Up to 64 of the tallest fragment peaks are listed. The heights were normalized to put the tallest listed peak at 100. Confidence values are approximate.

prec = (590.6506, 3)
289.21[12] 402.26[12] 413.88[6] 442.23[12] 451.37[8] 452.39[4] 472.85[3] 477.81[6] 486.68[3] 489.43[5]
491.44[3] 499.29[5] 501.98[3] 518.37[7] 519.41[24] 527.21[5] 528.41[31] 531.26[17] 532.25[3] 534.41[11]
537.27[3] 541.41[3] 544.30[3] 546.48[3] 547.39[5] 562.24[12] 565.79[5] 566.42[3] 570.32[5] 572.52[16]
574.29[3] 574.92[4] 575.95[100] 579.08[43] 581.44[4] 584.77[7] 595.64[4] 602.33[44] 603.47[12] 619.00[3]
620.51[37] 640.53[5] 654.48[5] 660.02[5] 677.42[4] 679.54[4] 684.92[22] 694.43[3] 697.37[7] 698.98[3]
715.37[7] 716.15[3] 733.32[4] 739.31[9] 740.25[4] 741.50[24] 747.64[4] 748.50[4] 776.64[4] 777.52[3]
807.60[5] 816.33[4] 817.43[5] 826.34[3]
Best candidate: (+304.21)-TQYEQTLAELNR
Probability correct: 99%
Elemental formula: C70[13C]7H125N19[15N]2O26; Precursor error: +1.1 ppm; Intensity explained: 58%; Source protein: Protein kinase C and casein kinase II substrate protein 3 (Pacsin3, Q99JB8); Protein's organism: Mus musculus; Neutral mass: 1768.930 Da
Peak annotations: 289.21 = y2, 402.26 = y3, 531.26 = y4, 602.33 = y5, 715.37 = y6, 537.27 = y9++, 534.41 = b2, 697.37 = b3, 826.34 = b4, 528.41 = b6++, 620.51 = b8++, 684.92 = b9++, 741.50 = b10++, 519.41 = b6-H2O++, 575.95 = b7-H2O++, 532.25 = y4 isotope, 603.47 = y5 isotope

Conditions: The biological material was derived from Mus musculus. Conditions of this sample: material: liver; mixed channels: liver from 8 mouse strains (129S1/SvImJ, A/J, C57BL/6J, CAST/EiJ, NOD/ShiLtJ, NZO/HlLtJ, PWK/PhJ, WSB/EiJ). Digestion: trypsin. The peptide ions were fragmented by CID; the mass spectrometer was Orbitrap Eclipse. Low-resolution MS/MS; allow 0.5 m/z on fragment masses.